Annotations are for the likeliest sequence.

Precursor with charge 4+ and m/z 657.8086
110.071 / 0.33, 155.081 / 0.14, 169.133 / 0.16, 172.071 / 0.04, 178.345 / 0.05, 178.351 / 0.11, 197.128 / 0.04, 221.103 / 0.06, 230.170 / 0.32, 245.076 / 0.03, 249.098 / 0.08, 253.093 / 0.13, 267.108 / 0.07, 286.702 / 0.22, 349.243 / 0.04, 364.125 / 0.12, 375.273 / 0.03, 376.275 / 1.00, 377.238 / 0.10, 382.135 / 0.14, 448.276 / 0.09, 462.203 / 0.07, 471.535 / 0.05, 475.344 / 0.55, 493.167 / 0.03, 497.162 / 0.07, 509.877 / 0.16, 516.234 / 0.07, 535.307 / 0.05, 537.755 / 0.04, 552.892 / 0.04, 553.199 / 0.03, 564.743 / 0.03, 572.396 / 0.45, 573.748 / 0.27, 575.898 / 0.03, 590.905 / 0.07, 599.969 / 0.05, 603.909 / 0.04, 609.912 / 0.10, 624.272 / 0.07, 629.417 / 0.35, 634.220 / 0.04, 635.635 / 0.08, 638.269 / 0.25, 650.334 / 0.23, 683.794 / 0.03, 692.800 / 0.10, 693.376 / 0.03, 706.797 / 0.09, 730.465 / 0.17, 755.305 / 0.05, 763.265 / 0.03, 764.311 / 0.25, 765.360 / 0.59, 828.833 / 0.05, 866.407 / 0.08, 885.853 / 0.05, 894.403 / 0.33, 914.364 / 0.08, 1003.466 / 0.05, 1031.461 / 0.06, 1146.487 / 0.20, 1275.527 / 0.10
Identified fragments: 376.275 [y1]; 475.344 [y2]; 572.396 [y3]; 286.702 [y3^2]; 629.417 [y4]; 730.465 [y5]; 377.238 [b1]; 448.276 [b2]; 535.307 [b3]; 650.334 [b4]; 765.360 [b5]; 894.403 [b6]; 1031.461 [b7]; 516.234 [b7^2]; 1146.487 [b8]; 573.748 [b8^2]; 1275.527 [b9]; 638.269 [b9^2]; 706.797 [b10^2]; 471.535 [b10^3]; 764.311 [b11^2]; 509.877 [b11^3]; 828.833 [b12^2]; 552.892 [b12^3]; 885.853 [b13^2]; 590.905 [b13^3]; 914.364 [b14^2]; 609.912 [b14^3]; 564.743 [b8-18^2]; 755.305 [b11-18^2]; 349.243 [a1]; 866.407 [a6]; 1003.466 [a7]; 155.081 [int. GP]; 169.133 [int. PV-28]; 172.071 [int. NG]; 197.128 [int. PV]; 245.076 [int. DE]; 249.098 [int. EH-18]; 253.093 [int. HD]; 267.108 [int. EH]; 364.125 [int. DEH-18]; 382.135 [int. DEH]; 497.162 [int. DDEH]; 110.071 [imm(H)]; 230.170 [intact tag]
Best match: [TMT6plex]-FASDDEHDEHDENGATGPVK[TMT6plex] (99%)
Mass error: -3.4 ppm
Explained intensity: 89%
Bond coverage: 19 of 19
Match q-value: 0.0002
Organism: Homo sapiens
Observed mass: 2627.205 Da

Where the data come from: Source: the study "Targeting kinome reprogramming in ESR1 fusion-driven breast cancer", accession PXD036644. Species listed for the study: Homo sapiens and Mus musculus. Sample conditions: material: patient-derived xenograft tumor; clinical group: ER-positive breast cancer; fraction: 05. For digestion, trypsin was used. Data were collected with HCD fragmentation on LTQ Orbitrap.